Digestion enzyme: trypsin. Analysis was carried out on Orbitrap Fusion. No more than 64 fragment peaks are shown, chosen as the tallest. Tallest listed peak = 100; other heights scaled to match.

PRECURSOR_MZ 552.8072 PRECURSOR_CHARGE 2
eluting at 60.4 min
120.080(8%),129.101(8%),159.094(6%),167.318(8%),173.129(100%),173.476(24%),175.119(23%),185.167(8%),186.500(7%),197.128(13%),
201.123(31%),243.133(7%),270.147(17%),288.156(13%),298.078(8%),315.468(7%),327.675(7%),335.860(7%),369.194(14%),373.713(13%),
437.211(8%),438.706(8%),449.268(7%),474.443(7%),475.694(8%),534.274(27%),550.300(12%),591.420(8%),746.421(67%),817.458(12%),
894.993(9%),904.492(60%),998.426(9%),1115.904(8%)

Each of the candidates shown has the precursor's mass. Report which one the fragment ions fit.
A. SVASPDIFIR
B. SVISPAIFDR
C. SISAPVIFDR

C, that is, SISAPVIFDR. Matched b and y fragment ions: 1 for A, 3 for B and 9 for C.

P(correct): 99%
Ions assigned: 120.080 -> imm. F; 173.129 -> a2; 175.119 -> y1; 197.128 -> internal PV; 201.123 -> b2; 270.147 -> b3-18; 288.156 -> b3; 373.713 -> y6^2+; 437.211 -> y3; 550.300 -> y4; 746.421 -> y6; 817.458 -> y7; 904.492 -> y8